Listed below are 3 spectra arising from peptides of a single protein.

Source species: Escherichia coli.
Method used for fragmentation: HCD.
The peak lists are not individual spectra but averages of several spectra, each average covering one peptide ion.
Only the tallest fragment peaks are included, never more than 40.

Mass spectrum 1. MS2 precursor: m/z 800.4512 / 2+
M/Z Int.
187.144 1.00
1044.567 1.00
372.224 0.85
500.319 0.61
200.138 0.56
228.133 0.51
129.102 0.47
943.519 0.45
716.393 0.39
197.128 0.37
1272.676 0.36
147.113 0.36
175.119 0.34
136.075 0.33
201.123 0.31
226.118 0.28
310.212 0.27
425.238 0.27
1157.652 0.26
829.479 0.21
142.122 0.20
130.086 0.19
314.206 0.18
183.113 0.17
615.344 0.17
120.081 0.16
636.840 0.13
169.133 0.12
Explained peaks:
129.102	y1-H2O
130.086	y1-NH3
147.113	y1
187.144	a2
197.128	b2-H2O
200.138	internal NL-CO
226.118	internal PQ
228.133	internal NL
310.212	b3-H2O
372.224	y3
425.238	b4-H2O
500.319	y4
615.344	y5
636.840	y11++
716.393	y6
829.479	y7
943.519	y8
1044.567	y9
1157.652	y10
1272.676	y11
Ranked matches: {"LTLDITNLTDKPQK": 0.99}

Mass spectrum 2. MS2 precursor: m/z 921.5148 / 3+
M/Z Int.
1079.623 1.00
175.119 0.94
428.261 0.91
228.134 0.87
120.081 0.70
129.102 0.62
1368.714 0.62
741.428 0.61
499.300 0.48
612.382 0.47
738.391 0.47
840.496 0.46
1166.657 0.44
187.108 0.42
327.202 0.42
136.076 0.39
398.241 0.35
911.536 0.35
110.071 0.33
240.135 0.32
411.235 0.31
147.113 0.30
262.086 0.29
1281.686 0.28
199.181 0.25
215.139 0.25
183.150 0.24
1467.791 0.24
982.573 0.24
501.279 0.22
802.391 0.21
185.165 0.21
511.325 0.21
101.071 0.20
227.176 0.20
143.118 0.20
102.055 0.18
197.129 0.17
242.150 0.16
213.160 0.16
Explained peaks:
102.055	imm. E
175.119	y1
185.165	internal LV-CO
187.108	internal VS
197.129	internal LT-H2O
199.181	internal LL-CO
213.160	internal LV
215.139	internal LT
227.176	internal LL
228.134	b2
240.135	internal PAA
242.150	internal AAV
327.202	b3
398.241	b4
411.235	y4-NH3
428.261	y4
499.300	y5
511.325	b5
741.428	y7
840.496	y8
911.536	y9
982.573	y10
1079.623	y11
1166.657	y12
1281.686	y13
1368.714	y14
1467.791	y15
Ranked matches: {"LNVALTASGLLELVSDSPAAVELAPGVR": 0.99}

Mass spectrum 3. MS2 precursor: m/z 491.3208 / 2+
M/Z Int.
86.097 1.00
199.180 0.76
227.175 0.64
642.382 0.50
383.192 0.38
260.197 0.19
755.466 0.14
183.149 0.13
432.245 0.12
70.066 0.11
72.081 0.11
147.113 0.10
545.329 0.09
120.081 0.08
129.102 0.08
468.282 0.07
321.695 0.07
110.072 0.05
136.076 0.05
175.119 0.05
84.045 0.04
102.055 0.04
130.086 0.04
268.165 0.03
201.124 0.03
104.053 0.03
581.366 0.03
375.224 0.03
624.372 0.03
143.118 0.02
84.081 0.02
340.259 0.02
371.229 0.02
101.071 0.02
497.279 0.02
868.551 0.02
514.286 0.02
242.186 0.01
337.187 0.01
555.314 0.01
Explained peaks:
70.066	imm. P
84.081	imm. K-NH3
86.097	imm. L/I
129.102	y1-H2O
130.086	y1-NH3
147.113	y1
199.180	a2
227.175	b2
242.186	y2-H2O
260.197	y2
268.165	internal PLG
321.695	y6++
340.259	b3
375.224	y3
383.192	internal PLGD
432.245	y4
545.329	y5
624.372	y6-H2O
642.382	y6
755.466	y7
868.551	y8
Ranked matches: {"LLLPLGDIK": 0.99}

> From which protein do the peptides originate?
Alpha-2-macroglobulin (yfhM, P76578).